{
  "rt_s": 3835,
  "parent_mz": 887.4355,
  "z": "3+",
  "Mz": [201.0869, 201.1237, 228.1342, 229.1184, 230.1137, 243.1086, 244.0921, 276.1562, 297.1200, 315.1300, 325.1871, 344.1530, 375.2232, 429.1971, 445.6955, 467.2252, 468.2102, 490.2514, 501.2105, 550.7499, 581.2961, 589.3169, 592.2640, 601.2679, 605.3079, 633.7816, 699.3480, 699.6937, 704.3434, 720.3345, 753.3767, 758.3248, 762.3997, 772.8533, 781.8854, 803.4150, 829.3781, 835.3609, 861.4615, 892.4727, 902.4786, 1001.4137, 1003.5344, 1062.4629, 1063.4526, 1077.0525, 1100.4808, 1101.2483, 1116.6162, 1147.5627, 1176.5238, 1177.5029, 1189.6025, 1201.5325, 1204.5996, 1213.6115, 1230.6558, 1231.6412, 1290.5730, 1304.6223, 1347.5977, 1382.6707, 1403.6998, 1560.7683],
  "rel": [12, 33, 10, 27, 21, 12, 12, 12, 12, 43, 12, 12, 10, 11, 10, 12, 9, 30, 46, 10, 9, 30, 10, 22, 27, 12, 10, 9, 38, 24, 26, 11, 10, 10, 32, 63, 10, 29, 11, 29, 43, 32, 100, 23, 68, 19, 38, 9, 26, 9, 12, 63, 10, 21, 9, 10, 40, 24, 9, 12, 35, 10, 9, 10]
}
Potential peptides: {"M[Oxidation]PGHYGVDQVTTQNLTVVDVDVEK": "98%"}
Elemental formula: C114H182N30O41S | Monoisotopic mass: 2659.2799 Da | Bonds covered: 14 of 23 | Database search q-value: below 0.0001
Ions assigned:
ion	m/z
int. VT	201.12
int. QV	228.13
int. VE	229.12
int. TQ	230.11
int. QN	243.11
int. DQ	244.09
y2	276.16
y3	375.22
int. VDVD	429.20
y4	490.25
b9++	501.21
b10++	550.75
y5	589.32
b11-H2O++	592.26
b11++	601.27
y6	704.34
b7	758.32
b14++	772.85
y7	803.42
b15++	829.38
y8	902.48
b9	1001.41
y9	1003.53
b10	1100.48
y10	1116.62
b11	1201.53
y11-NH3	1213.61
y11	1230.66
Probable second peptide in the scan: EANLGINPMNDGEMIR, charge 2, m/z 887.41; its peaks: b2 201.09, b3 315.13, y5 605.31, y6 720.33, y9 1062.46

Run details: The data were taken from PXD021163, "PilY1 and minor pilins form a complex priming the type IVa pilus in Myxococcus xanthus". Species of origin: Myxococcus xanthus DK 1622. Experimental condition: strain: DK1622 derivative. The proteins were cleaved with trypsin. MS used: Q Exactive.